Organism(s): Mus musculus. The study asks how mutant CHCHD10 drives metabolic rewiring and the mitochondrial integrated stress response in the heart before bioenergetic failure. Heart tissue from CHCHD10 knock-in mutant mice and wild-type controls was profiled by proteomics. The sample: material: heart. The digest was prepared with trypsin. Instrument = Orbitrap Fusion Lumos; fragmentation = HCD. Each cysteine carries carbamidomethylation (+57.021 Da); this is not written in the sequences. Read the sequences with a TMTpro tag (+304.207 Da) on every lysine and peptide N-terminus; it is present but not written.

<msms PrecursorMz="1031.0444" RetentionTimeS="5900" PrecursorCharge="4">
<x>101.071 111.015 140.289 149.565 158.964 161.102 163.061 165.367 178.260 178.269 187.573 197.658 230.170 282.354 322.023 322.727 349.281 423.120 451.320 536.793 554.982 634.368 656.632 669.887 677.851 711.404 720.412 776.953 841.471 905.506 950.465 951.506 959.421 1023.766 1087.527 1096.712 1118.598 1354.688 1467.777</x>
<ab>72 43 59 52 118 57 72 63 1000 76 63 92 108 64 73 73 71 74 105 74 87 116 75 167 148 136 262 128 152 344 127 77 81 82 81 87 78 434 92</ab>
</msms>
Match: KSEQWATIEQLCSTVGVQLPGLHEFGAVGGSAR
Confidence in the match: 0.90
Alternative assignments: nothing close
Modified residues: only the fixed ones
Molecular formula: C169[13C]14H292N46[15N]4O55S
Calculated mass: 4120.1661 Da
Precursor mass error: -4.3 ppm
Explained intensity: 44%
Bond coverage: 10 of 32
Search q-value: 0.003
From protein: Nuclear protein localization protein 4 homolog (Nploc4, P60670)
Organism: Mus musculus
Residues the ladder does not order: K1-W5, L11-Q18, P20-L22, E24-R33
Fragment annotation: 101.071 = Q immonium, 634.368 = b5++, 669.887 = b6++, 677.851 = y14++, 711.404 = b7-H2O++, 720.412 = b7++, 776.953 = b8++, 841.471 = b9++, 905.506 = b10++, 950.465 = y10, 1087.527 = y11, 1354.688 = y14, 1467.777 = y15